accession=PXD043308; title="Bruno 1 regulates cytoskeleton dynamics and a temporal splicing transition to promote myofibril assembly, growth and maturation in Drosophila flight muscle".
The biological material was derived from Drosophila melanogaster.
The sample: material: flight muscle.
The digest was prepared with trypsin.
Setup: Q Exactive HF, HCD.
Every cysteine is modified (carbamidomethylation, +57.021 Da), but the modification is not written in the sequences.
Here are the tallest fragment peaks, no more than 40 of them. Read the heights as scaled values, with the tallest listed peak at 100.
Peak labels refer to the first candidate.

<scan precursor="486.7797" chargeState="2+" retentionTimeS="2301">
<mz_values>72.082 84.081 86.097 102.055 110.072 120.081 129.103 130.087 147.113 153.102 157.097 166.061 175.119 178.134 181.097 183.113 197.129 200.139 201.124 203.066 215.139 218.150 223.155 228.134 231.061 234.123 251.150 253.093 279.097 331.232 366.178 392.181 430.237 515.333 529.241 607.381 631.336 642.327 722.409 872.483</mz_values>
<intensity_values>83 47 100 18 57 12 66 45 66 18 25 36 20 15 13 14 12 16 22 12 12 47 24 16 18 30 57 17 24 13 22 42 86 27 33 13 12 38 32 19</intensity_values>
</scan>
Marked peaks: {"147.113": "y_1", "218.150": "y_2", "331.232": "y_3", "607.381": "y_5", "722.409": "y_6", "430.237": "y_7²⁺", "251.150": "b_2", "366.178": "b_3", "529.241": "b_4", "642.327": "b_5", "129.103": "y_1-H2O", "130.087": "y_1-NH3", "200.139": "y_2-H2O", "201.124": "y_2-NH3", "223.155": "a_2", "253.093": "int HD", "279.097": "int DY", "392.181": "int DYL", "84.081": "Imm-K-NH3", "86.097": "Imm-L/I", "110.072": "Imm-H"}
Plausible peptides: {"LHDYLIAK": "secure, 99%"}
Modified residues: none
Chemical formula: C46H73N11O12
Share of listed intensity explained: 68%
Bonds covered: 7 of 7
From protein: Apolipophorins (apolpp, Q9V496)
Residues: 2679-2686
Species: Drosophila melanogaster